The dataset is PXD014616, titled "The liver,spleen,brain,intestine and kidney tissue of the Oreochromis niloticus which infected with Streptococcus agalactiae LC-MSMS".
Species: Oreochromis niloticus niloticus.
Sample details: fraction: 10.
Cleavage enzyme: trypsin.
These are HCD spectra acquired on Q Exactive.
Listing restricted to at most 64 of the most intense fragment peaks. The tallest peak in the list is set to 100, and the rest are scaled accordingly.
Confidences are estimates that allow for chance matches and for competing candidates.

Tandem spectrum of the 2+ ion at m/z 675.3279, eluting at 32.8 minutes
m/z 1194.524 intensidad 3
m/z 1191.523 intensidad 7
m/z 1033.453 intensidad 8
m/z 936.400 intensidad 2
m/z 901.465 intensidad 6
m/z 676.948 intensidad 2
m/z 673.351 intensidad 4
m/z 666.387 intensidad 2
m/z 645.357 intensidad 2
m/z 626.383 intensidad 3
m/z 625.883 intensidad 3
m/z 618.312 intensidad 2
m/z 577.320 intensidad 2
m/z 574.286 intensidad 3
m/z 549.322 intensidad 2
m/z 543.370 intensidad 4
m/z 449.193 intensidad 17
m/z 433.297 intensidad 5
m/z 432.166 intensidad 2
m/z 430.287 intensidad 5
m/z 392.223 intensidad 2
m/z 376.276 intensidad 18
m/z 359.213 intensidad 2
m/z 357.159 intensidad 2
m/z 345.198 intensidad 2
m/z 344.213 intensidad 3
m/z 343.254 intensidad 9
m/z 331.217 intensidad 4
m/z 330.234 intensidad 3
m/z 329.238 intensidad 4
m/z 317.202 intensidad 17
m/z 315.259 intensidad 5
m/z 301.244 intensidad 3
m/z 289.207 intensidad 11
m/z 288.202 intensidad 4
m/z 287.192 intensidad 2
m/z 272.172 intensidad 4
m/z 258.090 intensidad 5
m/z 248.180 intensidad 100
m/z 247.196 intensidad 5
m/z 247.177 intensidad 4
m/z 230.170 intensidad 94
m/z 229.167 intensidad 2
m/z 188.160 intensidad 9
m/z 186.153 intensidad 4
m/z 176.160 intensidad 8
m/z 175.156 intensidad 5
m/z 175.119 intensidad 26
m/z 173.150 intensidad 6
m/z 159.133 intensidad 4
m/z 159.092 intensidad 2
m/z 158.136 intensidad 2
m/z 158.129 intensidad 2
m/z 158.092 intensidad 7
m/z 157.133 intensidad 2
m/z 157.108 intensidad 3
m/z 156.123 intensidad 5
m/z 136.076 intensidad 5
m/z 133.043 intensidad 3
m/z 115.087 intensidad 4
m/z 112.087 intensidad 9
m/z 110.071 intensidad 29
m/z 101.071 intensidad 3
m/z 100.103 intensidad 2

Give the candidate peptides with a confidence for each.
[+229.1629]-SPC[+57.0215]VLDNC[+57.0215]R (prob. 99%)

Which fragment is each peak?
y1 at 175.119, y3 at 449.193, y7 at 936.400, y8 at 1033.453, b1 at 317.202, b3 at 574.286, b4 at 673.351, b6 at 901.465, y1-H2O at 157.108, y1-NH3 at 158.092, y3-NH3 at 432.166, a1 at 289.207, a4 at 645.357, imm. R-NH3 at 112.087, imm. C(cam) at 133.043, tag ion at 230.170

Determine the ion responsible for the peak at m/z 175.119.
m/z: 175.119 | Ion: y1 | Description: the last residue (R), charge 1+

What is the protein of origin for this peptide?
Aldehyde dehydrogenase 9 family, member A1a, tandem duplicate 2 (ALDH9A1, A0A669F8H2), residues 385 to 393.

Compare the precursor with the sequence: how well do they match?
theoretical_mz=675.3288; error=-1.3 ppm.